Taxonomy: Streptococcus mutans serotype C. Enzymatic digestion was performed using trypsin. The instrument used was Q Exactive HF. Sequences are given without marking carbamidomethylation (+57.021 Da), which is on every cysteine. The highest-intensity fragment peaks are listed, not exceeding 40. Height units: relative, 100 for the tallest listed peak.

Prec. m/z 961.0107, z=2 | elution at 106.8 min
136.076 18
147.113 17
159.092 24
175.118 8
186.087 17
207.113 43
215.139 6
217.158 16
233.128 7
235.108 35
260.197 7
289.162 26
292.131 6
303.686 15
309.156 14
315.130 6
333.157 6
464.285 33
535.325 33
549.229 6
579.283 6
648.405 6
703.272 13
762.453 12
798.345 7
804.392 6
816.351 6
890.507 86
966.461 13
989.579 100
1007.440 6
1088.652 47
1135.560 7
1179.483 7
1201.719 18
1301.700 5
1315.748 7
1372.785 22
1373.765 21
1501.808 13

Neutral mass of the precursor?
1920.007 Da, found by subtracting 1.00728 from the m/z and multiplying the difference by 2.

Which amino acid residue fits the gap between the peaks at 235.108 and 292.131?
The gap is 57.023, which matches glycine (G), residue mass 57.021.

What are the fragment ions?
y1 = 147.113; y2 = 260.197; y4 = 464.285; y5 = 535.325; y6 = 648.405; y7 = 762.453; y9 = 890.507; y10 = 989.579; y11 = 1088.652; y12 = 1201.719; y13 = 1315.748; y14 = 1372.785; y15 = 1501.808; b2 = 235.108; b3 = 292.131; b5 = 549.229; b7-NH3 = 703.272; b8-NH3 = 816.351; a2 = 207.113; int(GQ) = 186.087; int(GQE) = 315.130; int(FGQ) = 333.157

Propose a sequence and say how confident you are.
- SFGQEGNLVVGANIAGFLK [99%]

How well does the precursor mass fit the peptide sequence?
The error is -1.9 ppm, given a calculated m/z of 961.0125.

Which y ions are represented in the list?
y1, y2, y4, y5, y6, y7, y9, y10, y11, y12, y13, y14 and y15.

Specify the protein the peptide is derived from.
Glutamate dehydrogenase (gdhA, A0AAX1K488), residues 420 to 438.